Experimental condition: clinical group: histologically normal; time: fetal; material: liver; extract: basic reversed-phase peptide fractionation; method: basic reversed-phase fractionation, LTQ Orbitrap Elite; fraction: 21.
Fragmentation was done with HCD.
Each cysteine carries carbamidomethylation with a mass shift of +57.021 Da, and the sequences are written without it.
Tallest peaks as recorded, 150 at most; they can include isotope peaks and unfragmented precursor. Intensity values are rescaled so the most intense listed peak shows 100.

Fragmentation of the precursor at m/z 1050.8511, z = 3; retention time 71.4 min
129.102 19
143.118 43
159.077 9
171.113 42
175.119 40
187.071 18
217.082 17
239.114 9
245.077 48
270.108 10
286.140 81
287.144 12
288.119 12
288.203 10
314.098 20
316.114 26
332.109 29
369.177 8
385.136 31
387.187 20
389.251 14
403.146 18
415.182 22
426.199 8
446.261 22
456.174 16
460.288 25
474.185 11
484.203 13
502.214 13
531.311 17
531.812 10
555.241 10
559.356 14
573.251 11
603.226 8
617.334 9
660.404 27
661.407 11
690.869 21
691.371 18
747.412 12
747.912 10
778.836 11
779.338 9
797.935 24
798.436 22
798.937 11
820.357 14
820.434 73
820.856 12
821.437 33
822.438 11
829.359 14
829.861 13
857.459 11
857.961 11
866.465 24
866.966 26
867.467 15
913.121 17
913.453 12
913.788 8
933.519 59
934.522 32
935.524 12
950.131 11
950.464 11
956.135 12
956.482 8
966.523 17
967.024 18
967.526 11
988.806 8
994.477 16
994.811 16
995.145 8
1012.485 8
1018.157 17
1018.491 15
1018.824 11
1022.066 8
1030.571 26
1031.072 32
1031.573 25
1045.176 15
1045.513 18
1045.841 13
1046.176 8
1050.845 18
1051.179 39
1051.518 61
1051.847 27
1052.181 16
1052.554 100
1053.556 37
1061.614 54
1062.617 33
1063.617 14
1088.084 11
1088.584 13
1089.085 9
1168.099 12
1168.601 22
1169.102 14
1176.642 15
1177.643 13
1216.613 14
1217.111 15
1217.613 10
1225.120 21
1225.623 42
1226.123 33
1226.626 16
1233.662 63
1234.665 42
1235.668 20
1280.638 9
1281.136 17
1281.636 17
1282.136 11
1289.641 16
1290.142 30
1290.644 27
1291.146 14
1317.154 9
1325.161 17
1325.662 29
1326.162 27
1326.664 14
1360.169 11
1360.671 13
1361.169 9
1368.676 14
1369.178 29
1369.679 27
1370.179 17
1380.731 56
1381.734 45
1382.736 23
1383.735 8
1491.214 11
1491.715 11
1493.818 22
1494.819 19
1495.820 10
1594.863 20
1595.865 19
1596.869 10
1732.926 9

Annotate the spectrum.
y_1 175.12; y_2 288.20; y_3 389.25; y_4 460.29; y_5 559.36; y_6 660.40; y_7 820.43; y_8 933.52; y_9 1061.61; y_9(2+) 531.31; y_10 1176.64; y_11 1233.66; y_11(2+) 617.33; y_12 1380.73; y_12(2+) 690.87; y_13 1493.82; y_13(2+) 747.41; y_14 1594.86; y_14(2+) 797.94; y_15(2+) 866.47; y_17(2+) 966.52; y_18(2+) 1030.57; y_19(2+) 1088.08; y_20(2+) 1168.10; y_21(2+) 1225.12; y_22(2+) 1289.64; y_23(2+) 1325.16; y_24(2+) 1368.68; b_2 171.11; b_3 286.14; b_4 415.18; b_5 502.21; b_6 573.25; b_14(2+) 778.84; b_15(2+) 829.36; y_15-H2O(2+) 857.46; y_18-NH3(2+) 1022.07; y_22-H2O(2+) 1280.64; y_22-NH3(2+) 1281.14; y_24-NH3(2+) 1360.17; b_5-H2O 484.20; b_6-H2O 555.24; b_15-H2O(2+) 820.36; a_2 143.12; a_4 387.19; p-NH3(3+) 1045.18; p(3+) 1050.85; internal-SA 159.08; internal-AD 187.07; internal-ES 217.08; internal-HT 239.11; internal-DE 245.08; internal-ESA-H2O 270.11; internal-ESA 288.12; internal-DES-H2O 314.10; internal-ADE 316.11; internal-DES 332.11; internal-ADES 403.15; b_3 13C 287.14; y_9(2+) 13C 531.81; y_6 13C 661.41; y_12(2+) 13C 691.37; y_13(2+) 13C 747.91; b_14(2+) 13C 779.34; y_14(2+) 13C 798.44; y_14(2+) 13C2 798.94; b_15-H2O(2+) 13C 820.86; y_7 13C 821.44; y_7 13C2 822.44; b_15(2+) 13C 829.86; y_15-H2O(2+) 13C 857.96; y_15(2+) 13C 866.97; y_15(2+) 13C2 867.47; y_8 13C 934.52; y_8 13C2 935.52; y_17(2+) 13C 967.02; y_17(2+) 13C2 967.53; y_18(2+) 13C 1031.07; y_18(2+) 13C2 1031.57; p-NH3(3+) 13C 1045.51; p-NH3(3+) 13C2 1045.84; p-NH3(3+) 13C3 1046.18; p(3+) 13C 1051.18; p(3+) 13C2 1051.52; p(3+) 13C3 1051.85; y_9 13C 1062.62; y_9 13C2 1063.62; y_19(2+) 13C 1088.58; y_19(2+) 13C2 1089.09; y_20(2+) 13C 1168.60; y_20(2+) 13C2 1169.10; y_10 13C 1177.64; y_21(2+) 13C 1225.62; y_21(2+) 13C2 1226.12; y_21(2+) 13C3 1226.63; y_11 13C 1234.67; y_11 13C2 1235.67; y_22-NH3(2+) 13C 1281.64; y_22-NH3(2+) 13C2 1282.14; y_22(2+) 13C 1290.14; y_22(2+) 13C2 1290.64; y_22(2+) 13C3 1291.15; y_23(2+) 13C 1325.66; y_23(2+) 13C2 1326.16; y_23(2+) 13C3 1326.66; y_24-NH3(2+) 13C 1360.67; y_24-NH3(2+) 13C2 1361.17; y_24(2+) 13C 1369.18; y_24(2+) 13C2 1369.68; y_24(2+) 13C3 1370.18; y_12 13C 1381.73; y_12 13C2 1382.74; y_12 13C3 1383.74; y_13 13C 1494.82; y_13 13C2 1495.82; y_14 13C 1595.87; y_14 13C2 1596.87

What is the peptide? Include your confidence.
1) VADESAENCDKSLHTLFGDKLCTVATLR (confidence 0.99)

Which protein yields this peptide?
Albumin (ALB, P02768), residues 78 to 105.

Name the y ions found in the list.
y1, y2, y3, y4, y5, y6, y7, y8, y9, y10, y11, y12, y13, y14, y15, y17, y18, y19, y20, y21, y22, y23 and y24.

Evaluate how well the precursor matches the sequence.
Calculated m/z: 1050.8447; error: +6.1 ppm.